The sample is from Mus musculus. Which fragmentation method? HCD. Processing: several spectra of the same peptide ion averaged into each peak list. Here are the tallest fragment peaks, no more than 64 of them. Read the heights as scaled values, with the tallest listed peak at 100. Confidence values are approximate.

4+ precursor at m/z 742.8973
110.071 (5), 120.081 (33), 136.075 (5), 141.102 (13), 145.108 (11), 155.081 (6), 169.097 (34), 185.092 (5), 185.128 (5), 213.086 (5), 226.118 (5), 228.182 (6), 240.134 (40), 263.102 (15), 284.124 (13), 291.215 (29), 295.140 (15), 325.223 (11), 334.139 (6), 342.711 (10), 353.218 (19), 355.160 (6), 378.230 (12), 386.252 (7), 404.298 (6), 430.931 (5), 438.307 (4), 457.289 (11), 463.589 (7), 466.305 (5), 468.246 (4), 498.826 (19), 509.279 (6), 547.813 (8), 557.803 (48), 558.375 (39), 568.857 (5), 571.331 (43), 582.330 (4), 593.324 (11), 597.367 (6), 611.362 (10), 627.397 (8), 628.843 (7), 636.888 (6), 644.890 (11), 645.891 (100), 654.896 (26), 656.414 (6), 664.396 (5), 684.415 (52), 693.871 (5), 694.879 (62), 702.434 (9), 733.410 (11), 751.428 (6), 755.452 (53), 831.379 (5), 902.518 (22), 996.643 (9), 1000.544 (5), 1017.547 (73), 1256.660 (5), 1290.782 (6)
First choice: [+144.1021]-LQANLAFDPAALLPGAS[+79.9663]PK[+144.1021]S[+79.9663]PGLK[+144.1021], near certain
Formula: C121[13C]9H216N31[15N]3O40P2 | Calculated mass: 2967.5601 Da | Backbone bonds with an ion: 11 of 23
Labelled peaks: y1 +K[+144.1021] 291.22, y2 +L 404.30, y4 +PG 558.38, y7^2+ +PK[+144.1021]S[+79.9663] 547.81, b2 +[+144.1021]-LQ 386.25, b3 +A 457.29, b4 +N 571.33, b5 +L 684.42, b6 +A 755.45, b7 +F 902.52, b8 +D 1017.55, y5-H3PO4 627.40, y7-H3PO4 996.64, y7-H3PO4^2+ 498.83, y8-H3PO4^2+ 582.33, y11-H3PO4^2+ 694.88, y12-H3PO4^2+ 751.43, a5 656.41, internal-PA-CO 141.10, internal-PG 155.08, internal-PA 169.10, internal-DP-CO 185.09, internal-LA 185.13, internal-DP 213.09, internal-PGA 226.12, internal-PAA 240.13, internal-FD 263.10, internal-DPA 284.12, internal-AFD 334.14, internal-PAAL 353.22, internal-DPAA 355.16, internal-PAALL 466.31, imm. F 120.08, whole tag 145.11